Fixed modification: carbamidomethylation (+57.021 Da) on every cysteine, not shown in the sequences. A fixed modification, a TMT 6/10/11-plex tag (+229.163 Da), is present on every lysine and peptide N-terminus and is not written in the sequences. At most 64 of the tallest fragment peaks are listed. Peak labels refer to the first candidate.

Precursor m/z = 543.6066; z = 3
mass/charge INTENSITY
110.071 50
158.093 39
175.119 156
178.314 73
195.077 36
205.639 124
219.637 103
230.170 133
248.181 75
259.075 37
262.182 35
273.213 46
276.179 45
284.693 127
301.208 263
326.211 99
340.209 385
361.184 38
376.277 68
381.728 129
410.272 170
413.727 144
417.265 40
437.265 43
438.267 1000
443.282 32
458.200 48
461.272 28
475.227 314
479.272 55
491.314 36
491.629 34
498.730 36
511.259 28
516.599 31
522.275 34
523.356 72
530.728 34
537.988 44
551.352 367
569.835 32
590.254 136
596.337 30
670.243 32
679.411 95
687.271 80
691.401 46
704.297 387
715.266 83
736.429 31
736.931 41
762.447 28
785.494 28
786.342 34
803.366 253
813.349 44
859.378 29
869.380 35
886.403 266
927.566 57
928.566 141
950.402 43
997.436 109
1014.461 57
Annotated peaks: y1 +R = 175.119, y3 +GE = 361.184, y4 +N = 475.227, y5 +D = 590.254, y6 +N = 704.297, y7 +V = 803.366, y8 +M[+15.9949] = 950.402, b1 +A = 301.208, b2 +H = 438.267, b2++ = 219.637, b3 +I = 551.352, b3++ = 276.179, b4 +Q = 679.411, b4++ = 340.209, b5++ +M[+15.9949] = 413.727, y1-NH3 = 158.093, y4-NH3 = 458.200, y6-NH3 = 687.271, y7-NH3 = 786.342, y8-CH4SO = 886.403, y9-CH4SO = 1014.461, y9-H2O++ = 530.728, b5-CH4SO = 762.447, a1 = 273.213, a2 = 410.272, a3 = 523.356, precursor-CH4SO+++ = 522.275, imm H = 110.071, intact tag = 230.170
Proposed peptide: AHIQM[+15.9949]VNDNGER
Confidence in the match: 0.99
Elemental formula: C63[13C]4H110N21[15N]O23S | Theoretical neutral mass: 1627.7939 Da | Error: +2.5 ppm | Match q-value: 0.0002 | Source protein: 12S seed storage protein CRB (CRB, P15456) | Protein positions: 348-359 | Protein's organism: Arabidopsis thaliana

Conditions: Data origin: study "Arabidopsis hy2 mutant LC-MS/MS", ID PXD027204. Sample: Arabidopsis thaliana. Recorded for this sample: strain: Col-4; material: seedlings; genotype: wild type; medium: half-strength Murashige and Skoog, 1% sucrose, agar; fraction: 5. Protein cleavage by trypsin. MS2 spectra: HCD, acquired on Orbitrap Fusion Lumos.